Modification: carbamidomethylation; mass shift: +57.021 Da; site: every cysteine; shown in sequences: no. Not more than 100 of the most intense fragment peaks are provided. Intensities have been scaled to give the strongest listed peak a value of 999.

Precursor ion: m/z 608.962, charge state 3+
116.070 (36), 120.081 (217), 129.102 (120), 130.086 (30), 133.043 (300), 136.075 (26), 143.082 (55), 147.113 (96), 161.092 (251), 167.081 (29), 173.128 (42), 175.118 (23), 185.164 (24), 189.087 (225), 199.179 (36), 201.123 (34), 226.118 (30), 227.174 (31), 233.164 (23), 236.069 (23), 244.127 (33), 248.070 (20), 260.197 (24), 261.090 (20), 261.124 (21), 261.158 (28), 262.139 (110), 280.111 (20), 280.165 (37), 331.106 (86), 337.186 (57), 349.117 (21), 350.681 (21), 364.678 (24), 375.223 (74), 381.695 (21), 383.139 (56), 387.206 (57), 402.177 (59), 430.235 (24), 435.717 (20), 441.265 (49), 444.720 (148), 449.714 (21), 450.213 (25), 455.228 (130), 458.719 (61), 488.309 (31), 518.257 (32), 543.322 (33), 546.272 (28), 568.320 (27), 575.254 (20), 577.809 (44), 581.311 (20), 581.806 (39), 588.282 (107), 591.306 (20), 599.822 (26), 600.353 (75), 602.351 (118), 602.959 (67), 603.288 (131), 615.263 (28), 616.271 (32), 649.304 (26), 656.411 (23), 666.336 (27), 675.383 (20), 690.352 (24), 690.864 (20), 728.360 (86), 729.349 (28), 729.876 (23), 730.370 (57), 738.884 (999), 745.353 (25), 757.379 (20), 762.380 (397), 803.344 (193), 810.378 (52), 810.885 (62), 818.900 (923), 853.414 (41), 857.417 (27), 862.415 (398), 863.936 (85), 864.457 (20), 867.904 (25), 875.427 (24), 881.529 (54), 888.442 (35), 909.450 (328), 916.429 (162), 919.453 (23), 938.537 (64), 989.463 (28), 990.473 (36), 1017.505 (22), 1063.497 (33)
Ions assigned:
y1 +K 147.113
y2 +D 262.139
y3 +L 375.223
y4 +L 488.309
y5 +N 602.351
y6 +C 762.380
y6(2+) 381.695
y7 +F 909.450
y7(2+) 455.228
y11(2+) 690.352
y12(2+) +P 738.884
y13(2+) +C 818.900
y13(3+) 546.272
y14(2+) +S 862.415
b2 +TS 189.087
b3 +C 349.117
b7 803.344
b7(2+) 402.177
b8 +I 916.429
b8(2+) 458.719
b9 +F 1063.497
y1-H2O 129.102
y1-NH3 130.086
y2-H2O 244.127
y6-NH3 745.353
y12-H2O(2+) 729.876
y12-NH3(2+) 730.370
y13-NH3(2+) 810.378
y14-H2O(2+) 853.414
b3-H2O 331.106
b8-H2O(2+) 449.714
a2 161.092
precursor-H2O(3+) 602.959
precursor-NH3(3+) 603.288
internal-LL-CO 199.179
internal-LL 227.174
internal-IF-CO 233.164
internal-SC 248.070
internal-IF 261.158
internal-PRSNI 568.320
immonium F 120.081
immonium C(cam) 133.043
y13-NH3(2+) M+1 810.885
First choice: TSCPRSNIFCNLLDK [0.99]
Mods: only the fixed ones
Formula: C76H125N23O25S2
Calculated mass: 1823.8658 Da
Share of listed intensity explained: 74%
Backbone bonds with an ion: 12 of 14
Order taken from the database: R5-N7

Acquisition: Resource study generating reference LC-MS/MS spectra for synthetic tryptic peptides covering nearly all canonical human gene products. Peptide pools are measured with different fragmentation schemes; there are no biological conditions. Conditions of this sample: run type: standard. Ions fragmented via HCD. These are synthetic peptides, not a digest.